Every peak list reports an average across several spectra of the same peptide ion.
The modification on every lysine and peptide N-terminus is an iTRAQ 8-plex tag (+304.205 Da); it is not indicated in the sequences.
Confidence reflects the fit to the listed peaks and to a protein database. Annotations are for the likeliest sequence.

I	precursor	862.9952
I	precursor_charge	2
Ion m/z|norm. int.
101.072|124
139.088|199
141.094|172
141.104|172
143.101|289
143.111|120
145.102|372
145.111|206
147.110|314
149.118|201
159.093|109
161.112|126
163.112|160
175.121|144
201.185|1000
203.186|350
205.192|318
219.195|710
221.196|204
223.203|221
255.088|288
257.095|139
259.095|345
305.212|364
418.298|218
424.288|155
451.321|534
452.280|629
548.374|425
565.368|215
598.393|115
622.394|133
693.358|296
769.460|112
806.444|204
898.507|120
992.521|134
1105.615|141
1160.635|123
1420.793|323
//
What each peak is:
ion	m/z
y1+	451.321
y2+	598.393
y7+	1160.635
b1+	452.280
b2+	565.368
b3+	622.394
b4+	769.460
b5+	898.507
a1+	424.288
immonium Q	101.072
tag ion	305.212
Best hit: FLGFEQTFK (0.99)
Chemical formula: C69[13C]14H125N17[15N]2O20; Matched intensity: 25%; Cleavages seen: 7 of 8; Protein match: NADP-specific glutamate dehydrogenase (gdhA, P00370); Location: 108-116

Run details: The sample originates from Escherichia coli. Fragmentation technique: HCD.